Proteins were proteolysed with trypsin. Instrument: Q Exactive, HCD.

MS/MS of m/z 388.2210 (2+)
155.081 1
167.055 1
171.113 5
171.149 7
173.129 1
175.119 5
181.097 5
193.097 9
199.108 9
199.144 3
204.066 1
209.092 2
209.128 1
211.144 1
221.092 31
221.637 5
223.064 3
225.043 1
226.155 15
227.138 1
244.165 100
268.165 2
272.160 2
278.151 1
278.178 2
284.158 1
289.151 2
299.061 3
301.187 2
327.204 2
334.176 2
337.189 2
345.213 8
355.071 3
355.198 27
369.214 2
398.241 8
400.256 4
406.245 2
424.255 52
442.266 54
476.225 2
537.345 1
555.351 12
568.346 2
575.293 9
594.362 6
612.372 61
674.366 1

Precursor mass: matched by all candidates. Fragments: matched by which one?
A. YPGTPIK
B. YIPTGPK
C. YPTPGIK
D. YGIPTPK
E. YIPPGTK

Candidate D. For the b and y ions, the match counts are 1 for A, 3 for B, 1 for C, 9 for D and 1 for E.

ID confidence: secure, 99%
Annotated peaks:
244.165  y2
612.372  y6
442.266  y4
424.255  y4-H2O
221.092  b2
226.155  y2-H2O
555.351  y5
199.108  int(PT)
193.097  a2
345.213  y3
594.362  y6-H2O
221.637  y4²⁺
171.113  int(GI)
181.097  int(PT-H2O)
278.178  y5²⁺
334.176  b3
369.214  int(GIPT)
327.204  y3-H2O
268.165  int(GIP)
227.138  y2-NH3
537.345  y5-H2O
211.144  int(IP)